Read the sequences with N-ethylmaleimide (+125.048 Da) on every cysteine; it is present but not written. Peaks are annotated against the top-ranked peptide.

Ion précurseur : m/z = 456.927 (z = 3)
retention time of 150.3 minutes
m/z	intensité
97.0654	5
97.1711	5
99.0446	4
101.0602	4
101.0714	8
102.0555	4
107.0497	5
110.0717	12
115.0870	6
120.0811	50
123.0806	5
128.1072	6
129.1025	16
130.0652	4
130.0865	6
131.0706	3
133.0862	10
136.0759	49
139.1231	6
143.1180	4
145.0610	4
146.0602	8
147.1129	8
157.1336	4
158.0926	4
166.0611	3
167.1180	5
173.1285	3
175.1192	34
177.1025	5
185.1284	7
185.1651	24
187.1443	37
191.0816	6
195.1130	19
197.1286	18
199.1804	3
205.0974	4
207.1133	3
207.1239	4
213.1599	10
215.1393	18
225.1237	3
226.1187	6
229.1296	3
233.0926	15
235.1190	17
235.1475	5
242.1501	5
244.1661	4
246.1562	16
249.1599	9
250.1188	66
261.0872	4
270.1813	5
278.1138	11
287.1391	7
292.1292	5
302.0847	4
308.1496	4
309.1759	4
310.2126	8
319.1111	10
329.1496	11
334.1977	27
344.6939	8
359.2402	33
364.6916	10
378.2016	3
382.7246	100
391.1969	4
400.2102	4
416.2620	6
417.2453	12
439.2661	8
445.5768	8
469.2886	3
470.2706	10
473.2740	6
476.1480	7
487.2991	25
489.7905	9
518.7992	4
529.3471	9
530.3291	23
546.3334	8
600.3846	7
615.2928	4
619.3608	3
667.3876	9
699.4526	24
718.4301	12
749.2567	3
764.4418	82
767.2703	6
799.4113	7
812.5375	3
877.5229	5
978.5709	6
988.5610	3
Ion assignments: y1 175.1192, y3 417.2453, y4 530.3291, y5 667.3876, y5²⁺ 334.1977, y6 764.4418, y6²⁺ 382.7246, y7 877.5229, y7²⁺ 439.2661, y8 978.5709, y8²⁺ 489.7905, y9²⁺ 546.3334, b2 278.1138, b3 391.1969, y1-NH3 158.0926, b2-NH3 261.0872, a2 250.1188, internal IT-CO 187.1443, internal IT-H2O 197.1286, internal PH-CO 207.1239, internal IT 215.1393, internal PH 235.1190, internal YIT 378.2016, E immonium 102.0555, H immonium 110.0717, Y immonium 136.0759
Match: NYITIPHILER
Probability correct: 99%
Other possibilities: none in contention
Modifications: none
Calculated mass: 1367.7561 Da
Source protein: Chromosome associated protein G, isoform F (Cap-G, A1Z987)
Location: 241-251
Measured neutral mass: 1367.759 Da
Looks chimeric with: VLGLLLAGR (2+, m/z 456.31): b2 213.1599, b3 270.1813, y4 416.2620, y5 529.3471, y7 699.4526, y8 812.5375

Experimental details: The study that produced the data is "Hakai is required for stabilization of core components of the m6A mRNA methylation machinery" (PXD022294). The biological material was derived from Drosophila melanogaster. Conditions of this sample: strain: S2R+; material: cells; genotype: control knockdown (lacZ dsRNA). The protease used was trypsin. Fragmentation: HCD; instrument: Q Exactive Plus.